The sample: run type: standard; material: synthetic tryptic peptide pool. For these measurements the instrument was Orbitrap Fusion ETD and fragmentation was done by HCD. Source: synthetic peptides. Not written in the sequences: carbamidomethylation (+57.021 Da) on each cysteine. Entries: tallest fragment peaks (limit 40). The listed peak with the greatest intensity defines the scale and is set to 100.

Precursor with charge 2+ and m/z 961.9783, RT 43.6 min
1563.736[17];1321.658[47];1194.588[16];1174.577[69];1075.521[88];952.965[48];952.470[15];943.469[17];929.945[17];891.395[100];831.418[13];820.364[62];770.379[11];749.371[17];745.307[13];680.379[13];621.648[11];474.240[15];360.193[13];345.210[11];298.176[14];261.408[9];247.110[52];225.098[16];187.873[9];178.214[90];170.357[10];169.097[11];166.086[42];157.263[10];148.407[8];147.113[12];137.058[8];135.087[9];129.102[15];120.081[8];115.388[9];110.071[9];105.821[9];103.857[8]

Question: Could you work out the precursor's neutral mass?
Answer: First m/z − 1.00728, then × 2: 1921.942 Da.

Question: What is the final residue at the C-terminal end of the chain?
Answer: Residue: lysine (K).

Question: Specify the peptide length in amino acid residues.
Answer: Number of residues: 18.

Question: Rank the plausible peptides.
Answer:
1. VM(+15.99)INQFVLAAGCAADQAK [almost certain]

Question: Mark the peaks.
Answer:
Imm-F	120.081
y1-H2O	129.102
y1	147.113
b2	247.110
b3	360.193
b4	474.240
b6	749.371
y8	820.364
b7-NH3	831.418
y9	891.395
precursor-H2O 2+	952.965
y11	1075.521
y12	1174.577
y13	1321.658
y15	1563.736

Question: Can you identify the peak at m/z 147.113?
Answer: The m/z 147.113 peak is y1, meaning the last residue (K), charge 1+.

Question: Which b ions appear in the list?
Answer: b2, b3, b4 and b6.

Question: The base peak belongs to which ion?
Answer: The peak at m/z 891.395 belongs to y9, i.e. the last 9 residues (AGCAADQAK), charge 1+.

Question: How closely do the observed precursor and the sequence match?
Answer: The m/z calculates to 961.9768, so the error is +1.6 ppm.